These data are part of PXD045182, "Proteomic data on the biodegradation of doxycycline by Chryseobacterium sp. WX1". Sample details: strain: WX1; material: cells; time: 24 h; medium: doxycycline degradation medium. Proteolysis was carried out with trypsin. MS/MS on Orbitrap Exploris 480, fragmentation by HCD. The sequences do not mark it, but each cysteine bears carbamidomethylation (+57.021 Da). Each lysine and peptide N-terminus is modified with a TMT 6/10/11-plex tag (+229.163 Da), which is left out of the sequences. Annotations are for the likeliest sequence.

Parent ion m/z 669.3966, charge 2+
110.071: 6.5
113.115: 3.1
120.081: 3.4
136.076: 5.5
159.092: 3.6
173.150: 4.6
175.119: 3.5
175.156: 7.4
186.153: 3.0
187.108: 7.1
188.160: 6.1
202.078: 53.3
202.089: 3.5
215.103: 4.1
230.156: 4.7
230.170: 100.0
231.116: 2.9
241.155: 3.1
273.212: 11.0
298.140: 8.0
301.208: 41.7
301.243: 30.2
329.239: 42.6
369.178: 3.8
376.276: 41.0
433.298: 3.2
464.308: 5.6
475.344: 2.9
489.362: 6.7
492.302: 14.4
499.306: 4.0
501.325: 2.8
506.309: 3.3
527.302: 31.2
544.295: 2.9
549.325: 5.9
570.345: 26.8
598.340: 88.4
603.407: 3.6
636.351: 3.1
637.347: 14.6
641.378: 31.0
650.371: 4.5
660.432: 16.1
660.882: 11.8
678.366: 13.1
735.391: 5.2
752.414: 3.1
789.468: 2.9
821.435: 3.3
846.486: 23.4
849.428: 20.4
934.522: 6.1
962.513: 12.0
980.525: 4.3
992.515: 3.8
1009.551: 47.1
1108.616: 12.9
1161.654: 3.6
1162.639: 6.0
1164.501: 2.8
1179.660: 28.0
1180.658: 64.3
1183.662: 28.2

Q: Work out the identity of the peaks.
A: imm Y (136.076), whole tag (230.170), a1 (301.243), b1 (329.239), y1 (376.276), a2 (464.308), y2 (489.362), b2 (492.302), b3 (549.325), y3 (603.407), a4 (650.371), y4 (660.432), precursor-NH3 2+ (660.882), b4 (678.366), b5 (735.391), y5 (789.468), a6 (821.435), y6 (846.486), b6 (849.428), a7 (934.522), b7 (962.513), y7-NH3 (992.515), y7 (1009.551)

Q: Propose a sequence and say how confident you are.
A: VYGEGNIK [near certain, 99%]

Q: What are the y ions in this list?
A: y1, y2, y3, y4, y5, y6 and y7.

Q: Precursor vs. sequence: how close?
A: Since the calculated m/z is 669.3951, the error works out to +2.2 ppm.

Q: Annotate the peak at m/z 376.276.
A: m/z: 376.276 | Ion: y1 | Description: the last residue (K), charge 1+